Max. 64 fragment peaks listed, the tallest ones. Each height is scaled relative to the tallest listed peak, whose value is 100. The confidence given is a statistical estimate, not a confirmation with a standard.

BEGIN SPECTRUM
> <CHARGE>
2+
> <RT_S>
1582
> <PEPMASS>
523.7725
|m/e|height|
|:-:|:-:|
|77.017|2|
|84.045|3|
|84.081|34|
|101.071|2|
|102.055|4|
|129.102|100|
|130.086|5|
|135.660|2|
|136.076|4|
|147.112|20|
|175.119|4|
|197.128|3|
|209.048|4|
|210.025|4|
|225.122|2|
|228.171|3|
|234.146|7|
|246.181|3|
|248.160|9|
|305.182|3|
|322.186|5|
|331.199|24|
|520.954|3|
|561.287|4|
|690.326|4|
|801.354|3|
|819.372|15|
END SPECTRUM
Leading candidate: VKEETEPSK
Confidence: 99%
Mods: none
Precursor mass error: +1.2 ppm
Explained intensity: 82%
Bond coverage: 6 of 8
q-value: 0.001
Species: Glycine max
Precursor neutral mass: 1045.530 Da
Stretches of unproven order: V1-K2, T5-E6
Assigned peaks:
y1	147.112
y2	234.146
y3	331.199
y5	561.287
y6	690.326
y7	819.372
b2	228.171
y1-H2O	129.102
y1-NH3	130.086
y7-H2O	801.354
E-H2O immonium	84.045
K-NH3 immonium	84.081
E immonium	102.055

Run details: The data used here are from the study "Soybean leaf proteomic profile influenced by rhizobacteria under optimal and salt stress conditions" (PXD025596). Derived from Glycine max. The sample: material: leaf; setting: growth chamber, vermiculite; time: 28 days after planting. Protein cleavage by trypsin. Run on Q Exactive HF.